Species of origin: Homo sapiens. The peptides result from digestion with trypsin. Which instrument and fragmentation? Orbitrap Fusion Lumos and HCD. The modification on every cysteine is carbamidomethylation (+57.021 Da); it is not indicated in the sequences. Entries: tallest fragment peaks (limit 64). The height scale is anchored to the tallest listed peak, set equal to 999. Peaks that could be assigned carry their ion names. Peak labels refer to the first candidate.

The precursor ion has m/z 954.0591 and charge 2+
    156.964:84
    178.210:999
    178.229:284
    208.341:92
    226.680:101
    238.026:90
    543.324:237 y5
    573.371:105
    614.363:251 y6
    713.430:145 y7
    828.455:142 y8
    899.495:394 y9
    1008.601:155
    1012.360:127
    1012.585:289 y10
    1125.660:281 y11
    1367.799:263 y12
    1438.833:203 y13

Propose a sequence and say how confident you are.
GIQGLAK[GG]LIADVAPSAIR
Assignment confidence: confident, 99%
Lower-ranked matches: none

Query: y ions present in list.
y5, y6, y7, y8, y9, y10, y11, y12 and y13.

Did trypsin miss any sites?
No missed sites.